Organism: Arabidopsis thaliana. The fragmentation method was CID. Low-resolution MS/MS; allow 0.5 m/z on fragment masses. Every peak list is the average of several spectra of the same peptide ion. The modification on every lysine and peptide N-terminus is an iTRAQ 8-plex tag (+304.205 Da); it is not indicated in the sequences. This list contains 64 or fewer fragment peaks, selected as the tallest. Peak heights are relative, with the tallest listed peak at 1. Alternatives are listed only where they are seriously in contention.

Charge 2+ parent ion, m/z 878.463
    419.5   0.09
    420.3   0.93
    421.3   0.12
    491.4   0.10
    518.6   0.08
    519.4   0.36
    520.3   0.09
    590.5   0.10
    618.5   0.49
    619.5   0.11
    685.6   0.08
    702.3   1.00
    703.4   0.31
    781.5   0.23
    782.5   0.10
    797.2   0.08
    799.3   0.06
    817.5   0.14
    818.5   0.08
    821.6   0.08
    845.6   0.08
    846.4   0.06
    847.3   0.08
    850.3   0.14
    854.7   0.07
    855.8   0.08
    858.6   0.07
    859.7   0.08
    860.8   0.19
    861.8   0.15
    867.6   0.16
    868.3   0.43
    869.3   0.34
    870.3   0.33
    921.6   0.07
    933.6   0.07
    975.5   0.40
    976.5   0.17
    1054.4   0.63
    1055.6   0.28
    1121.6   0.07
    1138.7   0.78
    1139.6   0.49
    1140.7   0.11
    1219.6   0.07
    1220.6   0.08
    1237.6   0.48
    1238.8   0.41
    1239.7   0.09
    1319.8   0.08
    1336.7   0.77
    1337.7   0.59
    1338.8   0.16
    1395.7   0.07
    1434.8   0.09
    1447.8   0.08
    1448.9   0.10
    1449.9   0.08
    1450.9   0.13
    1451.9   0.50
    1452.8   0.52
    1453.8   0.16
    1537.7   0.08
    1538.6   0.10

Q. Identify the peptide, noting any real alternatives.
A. DVVYSADNNLSVR, high

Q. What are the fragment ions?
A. 702.3 y6 | 817.5 y7 | 975.5 y9 | 1138.7 y10 | 1237.6 y11 | 1336.7 y12 | 420.3 b1 | 519.4 b2 | 618.5 b3 | 781.5 b4 | 868.3 b5 | 1054.4 b7 | 1395.7 b10 | 799.3 y7-H2O | 1121.6 y10-NH3 | 1219.6 y11-H2O | 1220.6 y11-NH3 | 1319.8 y12-NH3 | 850.3 b5-H2O | 921.6 b6-H2O | 491.4 a2 | 590.5 a3 | 421.3 b1 iso1 | 520.3 b2 iso1 | 703.4 y6 iso1 | 782.5 b4 iso1 | 818.5 y7 iso1 | 976.5 y9 iso1 | 1055.6 b7 iso1 | 1139.6 y10 iso1 | 1238.8 y11 iso1 | 1337.7 y12 iso1

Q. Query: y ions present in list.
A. y6, y7, y9, y10, y11 and y12.

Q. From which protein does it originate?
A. Probable carboxylesterase 12 (CXE12, Q9SMN0), residues 44 to 56.

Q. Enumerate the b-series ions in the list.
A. b1, b2, b3, b4, b5, b7 and b10.

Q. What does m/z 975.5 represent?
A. The peak at m/z 975.5 is the ion y9, which here means the last 9 residues (SADNNLSVR), charge 1+.